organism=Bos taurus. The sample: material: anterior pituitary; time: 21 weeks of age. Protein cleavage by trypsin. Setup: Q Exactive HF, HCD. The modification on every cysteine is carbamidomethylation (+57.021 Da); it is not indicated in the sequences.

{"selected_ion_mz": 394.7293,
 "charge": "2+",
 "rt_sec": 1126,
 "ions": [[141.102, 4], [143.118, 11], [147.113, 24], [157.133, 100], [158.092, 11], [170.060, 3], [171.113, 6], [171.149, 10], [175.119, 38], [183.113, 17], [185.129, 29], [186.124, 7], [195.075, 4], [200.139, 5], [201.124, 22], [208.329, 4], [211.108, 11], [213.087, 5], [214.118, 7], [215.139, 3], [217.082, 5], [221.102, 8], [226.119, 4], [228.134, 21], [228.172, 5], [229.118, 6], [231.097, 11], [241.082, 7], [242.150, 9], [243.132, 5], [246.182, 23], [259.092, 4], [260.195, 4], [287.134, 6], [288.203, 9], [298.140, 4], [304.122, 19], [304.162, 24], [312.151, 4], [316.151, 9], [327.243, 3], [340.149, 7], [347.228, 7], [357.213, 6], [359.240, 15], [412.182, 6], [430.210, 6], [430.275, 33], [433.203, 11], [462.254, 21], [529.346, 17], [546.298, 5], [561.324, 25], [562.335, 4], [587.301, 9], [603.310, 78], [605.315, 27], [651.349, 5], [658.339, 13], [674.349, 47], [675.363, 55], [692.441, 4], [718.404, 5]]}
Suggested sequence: INVSEVK
Confidence in the match: high, 95%
PTMs: none; Formula: C34H61N9O12; Matched intensity: 24%; Backbone bonds with an ion: 5 of 6; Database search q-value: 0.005; Organism: Bos taurus; Order not fixed by the main ion series: S4-E5
Annotated peaks: {"y1": 147.113, "y2": 246.182, "y4": 462.254, "y5": 561.324, "y6": 675.363, "b2": 228.134, "y2-H2O": 228.172, "y3-H2O": 357.213, "y6-NH3": 658.339, "b2-NH3": 211.108, "a2": 200.139, "int(VSE-H2O)": 298.140, "int(VSE)": 316.151}